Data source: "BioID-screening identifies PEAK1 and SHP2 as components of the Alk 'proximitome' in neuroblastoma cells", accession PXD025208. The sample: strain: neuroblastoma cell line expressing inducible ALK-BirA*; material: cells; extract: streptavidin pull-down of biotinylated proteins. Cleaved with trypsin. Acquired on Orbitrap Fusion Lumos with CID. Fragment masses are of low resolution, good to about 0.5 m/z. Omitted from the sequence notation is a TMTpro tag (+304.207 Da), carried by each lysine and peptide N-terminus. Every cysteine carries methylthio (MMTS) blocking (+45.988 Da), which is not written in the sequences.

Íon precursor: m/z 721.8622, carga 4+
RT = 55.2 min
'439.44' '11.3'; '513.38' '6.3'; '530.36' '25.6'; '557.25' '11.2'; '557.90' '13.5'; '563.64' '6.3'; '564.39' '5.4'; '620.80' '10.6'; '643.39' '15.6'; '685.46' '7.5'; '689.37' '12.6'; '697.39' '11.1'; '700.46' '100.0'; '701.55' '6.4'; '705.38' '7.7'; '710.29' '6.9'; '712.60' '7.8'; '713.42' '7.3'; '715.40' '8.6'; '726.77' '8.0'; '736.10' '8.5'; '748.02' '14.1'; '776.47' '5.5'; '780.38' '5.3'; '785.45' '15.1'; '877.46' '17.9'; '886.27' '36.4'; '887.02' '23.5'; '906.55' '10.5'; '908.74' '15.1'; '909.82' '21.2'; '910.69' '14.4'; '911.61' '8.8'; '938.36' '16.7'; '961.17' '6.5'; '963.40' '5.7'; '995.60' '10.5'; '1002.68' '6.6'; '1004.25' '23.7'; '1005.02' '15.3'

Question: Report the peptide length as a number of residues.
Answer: Length: 20 residues.

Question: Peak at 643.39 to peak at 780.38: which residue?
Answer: The separation is 136.99, consistent with histidine (H) at residue mass 137.06.

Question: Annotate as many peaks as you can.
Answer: 439.44 is y8++ or y12+++, 513.38 is y5-NH3, 530.36 is y5, 557.25 is y10++, 564.39 is b2, 620.80 is b5++, 643.39 is y6, 685.46 is b6++, 736.10 is b7++, 780.38 is y7, 785.45 is b8++, 877.46 is y8, 886.27 is b10++, 961.17 is b11++, 995.60 is b12-H2O++

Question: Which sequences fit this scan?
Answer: QMEKDETVSDCSPHIANIGR, probability 0.99

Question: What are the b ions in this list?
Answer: b2, b5, b6, b7, b8, b10 and b11.

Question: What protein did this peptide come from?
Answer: F-actin-capping protein subunit beta (CAPZB, P47756), residues 196 to 215.

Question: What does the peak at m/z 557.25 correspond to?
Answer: Ion y10++ is the peak at m/z 557.25: the last 10 residues (CSPHIANIGR), charge 2+.